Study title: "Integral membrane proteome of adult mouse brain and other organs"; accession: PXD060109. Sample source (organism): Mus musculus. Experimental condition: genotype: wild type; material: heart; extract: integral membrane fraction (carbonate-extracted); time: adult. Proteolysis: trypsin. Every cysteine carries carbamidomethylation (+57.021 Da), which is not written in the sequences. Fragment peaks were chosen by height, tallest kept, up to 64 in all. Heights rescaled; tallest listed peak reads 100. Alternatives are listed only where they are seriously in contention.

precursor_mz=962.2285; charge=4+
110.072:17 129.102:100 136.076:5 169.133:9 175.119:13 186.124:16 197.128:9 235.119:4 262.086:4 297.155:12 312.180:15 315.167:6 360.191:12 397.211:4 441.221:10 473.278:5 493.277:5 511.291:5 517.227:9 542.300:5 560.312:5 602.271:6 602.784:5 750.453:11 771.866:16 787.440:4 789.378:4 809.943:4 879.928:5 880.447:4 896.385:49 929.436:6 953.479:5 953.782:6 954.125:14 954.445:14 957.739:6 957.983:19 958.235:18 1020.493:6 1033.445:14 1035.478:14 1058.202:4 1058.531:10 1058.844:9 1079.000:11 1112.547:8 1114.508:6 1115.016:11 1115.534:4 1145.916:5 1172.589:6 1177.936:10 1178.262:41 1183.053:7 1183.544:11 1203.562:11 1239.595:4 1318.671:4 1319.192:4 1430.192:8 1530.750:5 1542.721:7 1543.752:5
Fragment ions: 175.119 = y1 +R; 312.180 = y2 +H; 441.221 = y3 +E; 896.385 = y7; 1033.445 = y8 +H; 517.227 = y8 2+; 1203.562 = y10 +GL; 602.271 = y10 2+; 1542.721 = y13 +PIE; 771.866 = y13 2+; 929.436 = y16 2+ +VSE; 1035.478 = y18 2+ +PD; 1079.000 = y19 2+ +S; 1114.508 = y20 2+ +A; 1183.053 = y21 2+ +H; 1239.595 = y22 2+ +L; 1430.192 = y25 2+ +PHF; 953.782 = y25 3+; 1020.493 = y27 3+ +SL; 1058.202 = y28 3+ +I; 1112.547 = y29 3+ +Y; 1177.936 = y31 3+ +PV; 315.167 = b3 +EGK; 511.291 = b5 +PV; 787.440 = b7 +YI; 809.943 = b14 2+; 297.155 = b3-H2O; 493.277 = b5-H2O; 880.447 = b16-NH3 2+; 957.739 = p-H2O 4+; 957.983 = p-NH3 4+; 169.133 = internal PV-CO; 186.124 = internal GK; 197.128 = internal PV; 235.119 = internal PH; 360.191 = internal PVY; 397.211 = internal PIEG; 473.278 = internal PVYI; 560.312 = internal PVYIS; 110.072 = Imm-H; 136.076 = Imm-Y; 958.235 = p-NH3 4+ isotope; 1058.531 = y28 3+ isotope; 1115.016 = y20 2+ isotope; 1178.262 = y31 3+ isotope
Peptide: EGKPVYISLPHFLHASPDVSEPIEGLHPNEDEHR (99%)
Molecular formula: C172H257N47O54
Calculated monoisotopic mass: 3844.8809 Da
Matched intensity: 68%
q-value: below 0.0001
Protein: Platelet glycoprotein 4 (Cd36, Q08857)
Position in protein: 335-368
Protein's organism: Mus musculus
Observed mass: 3844.885 Da